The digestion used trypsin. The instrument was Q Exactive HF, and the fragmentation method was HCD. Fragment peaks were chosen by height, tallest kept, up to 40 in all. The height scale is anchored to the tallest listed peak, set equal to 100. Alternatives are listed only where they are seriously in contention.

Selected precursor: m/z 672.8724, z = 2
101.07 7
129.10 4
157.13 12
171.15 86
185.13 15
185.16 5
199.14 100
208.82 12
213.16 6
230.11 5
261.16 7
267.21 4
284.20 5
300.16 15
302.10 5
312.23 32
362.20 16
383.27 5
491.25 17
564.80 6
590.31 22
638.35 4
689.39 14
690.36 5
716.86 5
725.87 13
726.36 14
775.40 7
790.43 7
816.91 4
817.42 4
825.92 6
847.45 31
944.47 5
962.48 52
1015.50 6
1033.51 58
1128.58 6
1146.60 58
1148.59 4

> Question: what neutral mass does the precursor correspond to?
Neutral mass: 1343.730 Da; formula: (m/z − 1.00728) × 2.

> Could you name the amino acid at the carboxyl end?
Residue: lysine (K).

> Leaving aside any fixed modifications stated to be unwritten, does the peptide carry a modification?
No reportable modification.

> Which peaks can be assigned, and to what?
- y3 +GGK, 261.16
- y4 +T, 362.20
- y5 +E, 491.25
- y6 +V, 590.31
- y7 +V, 689.39
- y8 +T, 790.43
- y9 +G, 847.45
- y10 +D, 962.48
- y11 +A, 1033.51
- y12 +L, 1146.60
- b2 +VV, 199.14
- b3 +L, 312.23
- b4 +A, 383.27
- y1-H2O, 129.10
- y10-H2O, 944.47
- y11-H2O, 1015.50
- y12-H2O, 1128.58
- y12-H2O++, 564.80
- b7-H2O, 638.35
- a2, 171.15
- internal LA-CO, 157.13
- internal LA, 185.13
- internal VL-CO, 185.16
- internal VL, 213.16
- internal VLA, 284.20
- internal LAD, 300.16

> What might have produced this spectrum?
VVLADGTVVETGGK (high)